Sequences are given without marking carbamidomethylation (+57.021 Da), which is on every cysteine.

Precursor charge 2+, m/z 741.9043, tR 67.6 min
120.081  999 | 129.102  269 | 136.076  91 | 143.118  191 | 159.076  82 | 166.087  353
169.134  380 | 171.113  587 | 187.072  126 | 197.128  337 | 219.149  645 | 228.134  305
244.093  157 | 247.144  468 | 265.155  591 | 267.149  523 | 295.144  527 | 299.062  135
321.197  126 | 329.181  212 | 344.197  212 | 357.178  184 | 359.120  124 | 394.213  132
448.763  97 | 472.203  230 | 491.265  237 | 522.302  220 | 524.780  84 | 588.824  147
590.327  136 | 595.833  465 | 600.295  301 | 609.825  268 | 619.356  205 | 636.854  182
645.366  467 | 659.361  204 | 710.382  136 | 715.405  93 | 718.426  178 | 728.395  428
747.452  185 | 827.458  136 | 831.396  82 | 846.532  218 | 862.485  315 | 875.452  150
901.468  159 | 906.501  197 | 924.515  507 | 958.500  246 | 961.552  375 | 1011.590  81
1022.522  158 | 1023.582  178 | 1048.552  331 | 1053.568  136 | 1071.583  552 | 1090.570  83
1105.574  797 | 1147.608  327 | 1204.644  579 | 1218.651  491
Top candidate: LGGEDKKPVFFVF
Estimated confidence: 99%
Could also be: none
Precursor error: +1.5 ppm; Cleavages seen: 10 of 12; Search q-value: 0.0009; Source protein: Fructose-bisphosphate aldolase (SMACR_08213, A0A8S8ZDL3); Protein positions: 255-267; Organism: Sordaria macrospora; Specificity: one end was not made by the enzyme
Annotated peaks: 120.081: imm. F, 143.118: a(2), 166.087: y(1), 171.113: b(2), 228.134: b(3), 244.093: int GGE, 247.144: y(2)-H2O, 265.155: y(2), 329.181: a(4), 344.197: int PVF, 357.178: b(4), 359.120: int GGED, 394.213: y(3)-H2O, 472.203: b(5), 491.265: int PVFF, 600.295: b(6), 609.825: b(11) 2+, 659.361: b(12) 2+, 710.382: b(7)-H2O, 728.395: b(7), 906.501: b(9)-H2O, 924.515: b(9), 1011.590: y(8), 1053.568: b(10)-H2O, 1071.583: b(10), 1218.651: b(11)

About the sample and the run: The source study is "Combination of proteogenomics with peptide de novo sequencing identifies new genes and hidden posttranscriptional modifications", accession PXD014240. The analysed material came from Sordaria macrospora. Enzyme used for proteolysis: trypsin.